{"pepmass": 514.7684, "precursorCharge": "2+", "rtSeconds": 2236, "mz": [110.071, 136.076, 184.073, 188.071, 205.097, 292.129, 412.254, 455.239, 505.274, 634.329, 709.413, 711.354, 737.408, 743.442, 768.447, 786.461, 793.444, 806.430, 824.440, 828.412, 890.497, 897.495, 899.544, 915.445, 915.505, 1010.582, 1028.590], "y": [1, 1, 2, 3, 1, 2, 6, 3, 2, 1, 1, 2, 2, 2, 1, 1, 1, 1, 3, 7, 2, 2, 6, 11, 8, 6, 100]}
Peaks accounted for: 205.10 -> y1; 292.13 -> y2; 634.33 -> y5; 828.41 -> y7; 915.45 -> y8; 737.41 -> b7; 824.44 -> b8; 806.43 -> b8-18; 709.41 -> a7; 110.07 -> H immonium
Rank 1: ISGHRSVSW
Posterior probability: 99%
Mods: none | Monoisotopic mass: 1027.5199 Da | Matched intensity: 18% | Bond coverage: 5 of 8 | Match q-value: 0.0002 | Precursor neutral mass: 1027.522 Da | Order not shown by the fragments: G3-H4, R5-V7

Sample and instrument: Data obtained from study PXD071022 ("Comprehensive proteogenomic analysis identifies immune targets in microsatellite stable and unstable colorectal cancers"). Derived from Homo sapiens. Conditions of this sample: material: primary tumor tissue (colon); clinical group: colorectal adenocarcinoma; extract: HLA class I peptides (W6/32 immunoprecipitation). Measurement was carried out with no protease digestion. Measurements were performed with Orbitrap Ascend as the instrument.